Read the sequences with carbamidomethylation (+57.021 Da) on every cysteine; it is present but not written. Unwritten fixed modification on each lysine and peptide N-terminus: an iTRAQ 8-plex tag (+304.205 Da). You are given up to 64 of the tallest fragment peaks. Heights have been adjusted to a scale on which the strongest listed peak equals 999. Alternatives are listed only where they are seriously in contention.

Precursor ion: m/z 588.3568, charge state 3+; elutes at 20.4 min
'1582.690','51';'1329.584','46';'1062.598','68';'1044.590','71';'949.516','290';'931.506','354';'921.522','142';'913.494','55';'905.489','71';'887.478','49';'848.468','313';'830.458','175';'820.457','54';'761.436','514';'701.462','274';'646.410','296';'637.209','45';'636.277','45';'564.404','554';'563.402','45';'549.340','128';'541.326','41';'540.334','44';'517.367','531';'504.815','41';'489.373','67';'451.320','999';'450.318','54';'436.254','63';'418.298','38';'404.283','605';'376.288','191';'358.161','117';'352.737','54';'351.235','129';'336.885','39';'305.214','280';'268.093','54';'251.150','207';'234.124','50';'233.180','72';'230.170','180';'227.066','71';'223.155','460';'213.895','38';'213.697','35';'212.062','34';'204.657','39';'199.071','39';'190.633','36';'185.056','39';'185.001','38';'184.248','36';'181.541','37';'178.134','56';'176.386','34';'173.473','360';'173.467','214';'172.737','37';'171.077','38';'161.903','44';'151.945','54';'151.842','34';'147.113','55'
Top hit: VLEDSTIHIK (high, 99%)
Formula: C65[13C]14H135N19[15N]2O23
Error: +2.0 ppm
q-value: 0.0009
Protein's organism: Saccharomyces cerevisiae
Order taken from the database: none
Explained peaks: 451.320 y1 +K, 564.404 y2 +I, 701.462 y3 +H, 351.235 y3²⁺, 404.283 b1 +V, 517.367 b2 +L, 646.410 b3 +E, 761.436 b4 +D, 848.468 b5 +S, 949.516 b6 +T, 1062.598 b7 +I, 830.458 b5-H2O, 931.506 b6-H2O, 1044.590 b7-H2O, 376.288 a1, 489.373 a2, 921.522 a6, 223.155 internal-IH-CO, 251.150 internal-IH, 358.161 internal-LED, 305.214 tag ion

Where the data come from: The sample under study is from Saccharomyces cerevisiae. Enzyme used for proteolysis: trypsin. The experiment used HCD for fragmentation.